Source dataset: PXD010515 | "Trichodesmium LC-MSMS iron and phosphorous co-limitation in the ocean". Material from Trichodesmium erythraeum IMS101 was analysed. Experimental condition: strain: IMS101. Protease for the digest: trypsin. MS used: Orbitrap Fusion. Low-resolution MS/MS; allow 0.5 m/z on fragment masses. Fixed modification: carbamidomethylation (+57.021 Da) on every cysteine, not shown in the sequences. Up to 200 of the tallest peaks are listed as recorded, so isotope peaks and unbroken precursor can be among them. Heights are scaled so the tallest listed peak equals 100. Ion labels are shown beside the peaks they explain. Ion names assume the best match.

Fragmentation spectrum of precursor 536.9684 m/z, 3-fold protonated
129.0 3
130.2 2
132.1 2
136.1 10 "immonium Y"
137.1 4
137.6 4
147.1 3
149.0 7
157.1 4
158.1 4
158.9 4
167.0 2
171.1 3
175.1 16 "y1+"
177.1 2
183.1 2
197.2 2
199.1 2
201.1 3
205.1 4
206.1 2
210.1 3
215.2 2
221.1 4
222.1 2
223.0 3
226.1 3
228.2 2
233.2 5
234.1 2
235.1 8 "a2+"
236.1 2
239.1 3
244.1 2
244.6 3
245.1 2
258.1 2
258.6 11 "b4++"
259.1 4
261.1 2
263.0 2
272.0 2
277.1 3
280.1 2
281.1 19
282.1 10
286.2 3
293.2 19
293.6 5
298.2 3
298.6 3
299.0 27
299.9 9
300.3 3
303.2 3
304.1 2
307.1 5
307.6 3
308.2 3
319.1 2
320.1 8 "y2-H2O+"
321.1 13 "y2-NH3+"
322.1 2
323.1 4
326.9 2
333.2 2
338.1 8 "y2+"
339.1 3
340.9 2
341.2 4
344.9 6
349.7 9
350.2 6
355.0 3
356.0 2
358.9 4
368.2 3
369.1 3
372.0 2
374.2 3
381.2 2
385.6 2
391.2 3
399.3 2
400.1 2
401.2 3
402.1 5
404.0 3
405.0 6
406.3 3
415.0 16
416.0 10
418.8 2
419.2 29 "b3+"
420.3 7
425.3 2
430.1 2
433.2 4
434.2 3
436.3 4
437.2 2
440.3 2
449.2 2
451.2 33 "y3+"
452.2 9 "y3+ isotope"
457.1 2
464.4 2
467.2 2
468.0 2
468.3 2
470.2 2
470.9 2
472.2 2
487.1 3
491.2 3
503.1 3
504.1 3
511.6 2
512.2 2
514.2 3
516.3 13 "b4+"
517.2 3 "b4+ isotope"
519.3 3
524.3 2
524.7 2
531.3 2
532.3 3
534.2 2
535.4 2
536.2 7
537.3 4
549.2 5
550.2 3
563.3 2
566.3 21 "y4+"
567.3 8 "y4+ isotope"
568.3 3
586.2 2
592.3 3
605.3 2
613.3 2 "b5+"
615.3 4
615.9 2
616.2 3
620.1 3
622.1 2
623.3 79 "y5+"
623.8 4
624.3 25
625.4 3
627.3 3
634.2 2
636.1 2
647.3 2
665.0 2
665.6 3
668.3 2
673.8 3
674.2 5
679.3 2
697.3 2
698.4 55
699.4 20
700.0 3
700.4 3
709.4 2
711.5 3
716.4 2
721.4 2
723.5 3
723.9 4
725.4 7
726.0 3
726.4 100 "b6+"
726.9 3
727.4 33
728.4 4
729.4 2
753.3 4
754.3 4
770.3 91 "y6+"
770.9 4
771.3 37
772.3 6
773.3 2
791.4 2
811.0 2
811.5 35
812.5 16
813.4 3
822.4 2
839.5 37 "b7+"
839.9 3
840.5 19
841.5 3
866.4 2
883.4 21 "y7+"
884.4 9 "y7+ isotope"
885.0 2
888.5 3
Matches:
  YVRPPIIFGDIYR (prob. 0.99)
Mods: none | Monoisotopic mass: 1607.8824 Da | Mass error: +0.6 ppm | Share of listed intensity explained: 39% | Bond coverage: 10 of 12 | Source protein: 5-methyltetrahydropteroyltriglutamate--homocysteine methyltransferase (metE, Q117R7) | Organism: Trichodesmium erythraeum | Measured neutral mass: 1607.883 Da